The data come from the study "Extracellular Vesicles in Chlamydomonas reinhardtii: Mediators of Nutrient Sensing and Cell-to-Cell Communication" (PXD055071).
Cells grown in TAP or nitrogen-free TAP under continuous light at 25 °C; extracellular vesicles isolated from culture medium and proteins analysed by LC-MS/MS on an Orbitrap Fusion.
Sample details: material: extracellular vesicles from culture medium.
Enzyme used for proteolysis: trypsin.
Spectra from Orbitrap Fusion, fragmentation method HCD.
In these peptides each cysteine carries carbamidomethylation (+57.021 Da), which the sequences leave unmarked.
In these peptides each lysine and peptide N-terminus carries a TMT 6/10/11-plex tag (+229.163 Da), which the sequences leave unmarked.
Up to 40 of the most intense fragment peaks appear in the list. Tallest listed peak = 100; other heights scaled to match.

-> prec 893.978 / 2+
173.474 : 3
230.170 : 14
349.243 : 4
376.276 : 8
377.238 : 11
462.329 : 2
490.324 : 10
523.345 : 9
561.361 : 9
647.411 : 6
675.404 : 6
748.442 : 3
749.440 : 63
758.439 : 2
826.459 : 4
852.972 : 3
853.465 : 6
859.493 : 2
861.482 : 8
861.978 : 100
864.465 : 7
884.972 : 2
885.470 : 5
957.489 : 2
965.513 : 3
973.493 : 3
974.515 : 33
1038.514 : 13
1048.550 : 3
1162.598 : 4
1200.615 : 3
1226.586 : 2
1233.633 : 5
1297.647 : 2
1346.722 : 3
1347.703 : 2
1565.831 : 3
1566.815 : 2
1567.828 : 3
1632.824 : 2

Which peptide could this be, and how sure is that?
FLANM[Oxidation]TDPEFK - 99%

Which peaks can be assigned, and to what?
861.978 → precursor-CH4SO 2+
749.440 → y4
974.515 → b7-CH4SO
230.170 → whole tag
1038.514 → b7
377.238 → b1
490.324 → b2
561.361 → b3
523.345 → y2
376.276 → y1
864.465 → y5
675.404 → b4
647.411 → a4
1233.633 → y9-CH4SO
885.470 → precursor-NH3 2+
349.243 → a1
1162.598 → y8-CH4SO
965.513 → y6
1200.615 → b9-CH4SO
1048.550 → y7-CH4SO
1346.722 → y10-CH4SO
758.439 → b5-CH4SO
462.329 → a2
884.972 → precursor-H2O 2+
859.493 → b6-CH4SO
1226.586 → y8